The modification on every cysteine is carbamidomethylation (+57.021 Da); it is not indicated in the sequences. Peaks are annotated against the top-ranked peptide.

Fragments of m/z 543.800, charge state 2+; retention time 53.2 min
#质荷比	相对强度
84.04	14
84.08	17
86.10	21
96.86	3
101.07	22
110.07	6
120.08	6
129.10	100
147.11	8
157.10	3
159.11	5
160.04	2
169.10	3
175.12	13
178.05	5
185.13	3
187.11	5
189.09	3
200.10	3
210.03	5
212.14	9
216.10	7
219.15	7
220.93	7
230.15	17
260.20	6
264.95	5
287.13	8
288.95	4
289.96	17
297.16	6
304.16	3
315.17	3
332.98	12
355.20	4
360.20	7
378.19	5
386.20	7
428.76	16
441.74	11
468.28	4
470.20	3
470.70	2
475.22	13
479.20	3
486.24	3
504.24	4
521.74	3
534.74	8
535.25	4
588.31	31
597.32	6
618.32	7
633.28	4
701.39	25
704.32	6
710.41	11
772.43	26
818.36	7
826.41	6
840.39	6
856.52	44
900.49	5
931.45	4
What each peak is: 84.04 (Imm-Q-NH3); 86.10 (Imm-L/I); 101.07 (Imm-Q); 159.11 (a2); 169.10 (b2-H2O); 175.12 (y1); 187.11 (b2); 287.13 (int SQA); 297.16 (b3-H2O); 315.17 (b3); 360.20 (y3); 386.20 (b4); 441.74 (y8-H2O^2); 475.22 (y4); 588.31 (y5); 701.39 (y6); 772.43 (y7); 900.49 (y8)
Proposed peptide: VSQAIIDNAR
Match probability: 99%
Also possible: none in contention
Mods: none; Formula: C45H79N15O16; Calculated monoisotopic mass: 1085.5829 Da; Bonds covered: 7 of 9; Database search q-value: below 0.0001; Protein's organism: Pseudomonas aeruginosa; Observed mass: 1085.585 Da; Residues the ladder does not order: V1-S2, N8-A9
Looks chimeric with: GVLNAEEAER (2+, m/z 544.27): 157.10 (b2); 304.16 (y2); 504.24 (y4); 633.28 (y5); 704.32 (y6); 818.36 (y7); 931.45 (y8)

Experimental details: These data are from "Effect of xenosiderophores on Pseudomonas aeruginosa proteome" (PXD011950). The sample was sourced from Pseudomonas aeruginosa PAO1. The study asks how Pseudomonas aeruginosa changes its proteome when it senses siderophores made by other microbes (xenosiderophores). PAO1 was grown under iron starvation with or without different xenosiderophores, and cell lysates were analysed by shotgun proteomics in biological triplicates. Sample details: strain: PAO1; material: cell lysate; medium: iron-starvation medium. Protease for the digest: trypsin. MS/MS acquired on Q Exactive.